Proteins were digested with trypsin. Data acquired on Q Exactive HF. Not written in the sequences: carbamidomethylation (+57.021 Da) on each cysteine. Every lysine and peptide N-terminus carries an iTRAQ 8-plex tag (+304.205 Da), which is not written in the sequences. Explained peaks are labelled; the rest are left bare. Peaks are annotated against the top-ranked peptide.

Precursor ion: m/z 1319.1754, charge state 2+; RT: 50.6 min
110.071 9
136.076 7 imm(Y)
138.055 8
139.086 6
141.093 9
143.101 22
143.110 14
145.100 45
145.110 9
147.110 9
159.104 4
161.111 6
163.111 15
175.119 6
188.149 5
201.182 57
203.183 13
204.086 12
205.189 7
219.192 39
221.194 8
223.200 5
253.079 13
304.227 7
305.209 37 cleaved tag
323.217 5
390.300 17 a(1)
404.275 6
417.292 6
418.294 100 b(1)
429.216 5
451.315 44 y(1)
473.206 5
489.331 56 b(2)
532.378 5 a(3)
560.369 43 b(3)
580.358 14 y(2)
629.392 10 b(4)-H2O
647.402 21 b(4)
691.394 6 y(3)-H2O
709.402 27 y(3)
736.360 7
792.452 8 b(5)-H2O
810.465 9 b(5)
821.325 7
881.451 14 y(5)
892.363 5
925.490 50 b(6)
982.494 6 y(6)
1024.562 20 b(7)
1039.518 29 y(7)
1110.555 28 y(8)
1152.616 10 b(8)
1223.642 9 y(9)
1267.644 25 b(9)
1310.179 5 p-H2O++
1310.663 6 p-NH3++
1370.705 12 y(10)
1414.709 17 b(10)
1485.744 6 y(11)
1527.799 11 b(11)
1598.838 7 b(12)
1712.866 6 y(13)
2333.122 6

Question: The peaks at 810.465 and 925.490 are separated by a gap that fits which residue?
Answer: Gap: 115.025 | Match: aspartate (D) | Residue mass: 115.027

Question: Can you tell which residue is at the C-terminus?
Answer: Lysine (K).

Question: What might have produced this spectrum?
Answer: IAASYDVQDFIAGTGDEEK [near certain, 99%]

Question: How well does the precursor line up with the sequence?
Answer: The expected m/z is 1319.1788, making the error -2.6 ppm.

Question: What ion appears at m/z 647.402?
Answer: You are looking at b(4) at m/z 647.402, which corresponds to the first 4 residues (IAAS), charge 1+.

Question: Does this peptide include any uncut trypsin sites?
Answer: The peptide contains none.